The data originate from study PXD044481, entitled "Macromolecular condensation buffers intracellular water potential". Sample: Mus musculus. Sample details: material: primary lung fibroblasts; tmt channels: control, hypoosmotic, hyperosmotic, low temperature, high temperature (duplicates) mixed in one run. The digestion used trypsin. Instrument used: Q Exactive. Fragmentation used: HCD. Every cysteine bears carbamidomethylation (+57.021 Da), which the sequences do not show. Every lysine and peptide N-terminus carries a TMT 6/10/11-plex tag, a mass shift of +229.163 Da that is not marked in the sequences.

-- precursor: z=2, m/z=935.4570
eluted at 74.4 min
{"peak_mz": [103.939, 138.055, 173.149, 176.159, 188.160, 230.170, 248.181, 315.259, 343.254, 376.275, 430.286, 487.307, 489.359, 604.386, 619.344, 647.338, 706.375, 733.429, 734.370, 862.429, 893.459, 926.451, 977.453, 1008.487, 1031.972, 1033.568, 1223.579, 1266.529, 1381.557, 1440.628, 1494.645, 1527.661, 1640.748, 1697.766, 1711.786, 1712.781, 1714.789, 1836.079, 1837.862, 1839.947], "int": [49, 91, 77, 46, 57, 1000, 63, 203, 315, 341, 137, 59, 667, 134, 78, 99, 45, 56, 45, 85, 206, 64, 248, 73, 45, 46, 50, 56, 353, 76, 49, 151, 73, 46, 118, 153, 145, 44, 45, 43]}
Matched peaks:
* 230.17 = intact tag
* 315.26 = a1
* 343.25 = b1
* 376.28 = y1
* 430.29 = b2
* 487.31 = b3
* 489.36 = y2
* 604.39 = y3
* 619.34 = a4
* 647.34 = b4
* 706.38 = a5
* 733.43 = y4
* 734.37 = b5
* 862.43 = b6
* 893.46 = y5
* 926.45 = precursor-H2O(2+)
* 977.45 = b7
* 1008.49 = y6
* 1223.58 = y8
* 1266.53 = b9
* 1381.56 = b10
* 1440.63 = y10
* 1494.65 = b11
* 1527.66 = y11
Likeliest peptide: LSGCSQDCEDLK
Confidence: 99%
Also possible: -
Calculated monoisotopic mass: 1868.9014 Da; Explained intensity: 80%; Precursor neutral mass: 1868.899 Da